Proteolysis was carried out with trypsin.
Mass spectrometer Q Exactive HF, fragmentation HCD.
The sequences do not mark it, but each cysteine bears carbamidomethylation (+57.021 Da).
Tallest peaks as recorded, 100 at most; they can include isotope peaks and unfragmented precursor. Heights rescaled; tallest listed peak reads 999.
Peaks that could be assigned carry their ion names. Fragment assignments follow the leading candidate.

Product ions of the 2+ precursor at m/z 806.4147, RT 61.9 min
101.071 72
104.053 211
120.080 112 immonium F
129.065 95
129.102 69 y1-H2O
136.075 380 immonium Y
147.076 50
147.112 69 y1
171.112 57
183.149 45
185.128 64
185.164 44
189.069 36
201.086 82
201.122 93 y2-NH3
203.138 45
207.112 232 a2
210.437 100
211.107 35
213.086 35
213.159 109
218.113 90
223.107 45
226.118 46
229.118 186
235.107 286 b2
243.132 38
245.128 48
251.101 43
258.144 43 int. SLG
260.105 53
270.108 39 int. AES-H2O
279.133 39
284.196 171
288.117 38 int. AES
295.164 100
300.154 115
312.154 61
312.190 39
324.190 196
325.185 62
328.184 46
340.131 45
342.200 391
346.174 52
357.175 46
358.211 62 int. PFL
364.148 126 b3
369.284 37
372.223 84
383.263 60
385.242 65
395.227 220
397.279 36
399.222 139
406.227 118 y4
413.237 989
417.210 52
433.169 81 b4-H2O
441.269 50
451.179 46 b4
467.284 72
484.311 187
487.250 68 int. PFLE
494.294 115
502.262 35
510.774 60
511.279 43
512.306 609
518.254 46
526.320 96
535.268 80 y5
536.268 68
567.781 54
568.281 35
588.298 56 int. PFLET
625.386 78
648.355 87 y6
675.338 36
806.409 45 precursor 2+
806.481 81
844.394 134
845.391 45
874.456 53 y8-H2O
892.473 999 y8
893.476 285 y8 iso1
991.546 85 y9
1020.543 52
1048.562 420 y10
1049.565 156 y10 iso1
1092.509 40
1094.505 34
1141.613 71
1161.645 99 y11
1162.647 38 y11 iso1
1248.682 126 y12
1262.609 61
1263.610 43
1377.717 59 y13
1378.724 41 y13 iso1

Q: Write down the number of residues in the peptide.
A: 15 residues.

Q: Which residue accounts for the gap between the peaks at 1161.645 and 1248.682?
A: Observed 87.037, residue mass 87.032, matched to serine (S).

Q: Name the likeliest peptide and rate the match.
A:
1. YAESLGVPFLETSAK	firm, 99%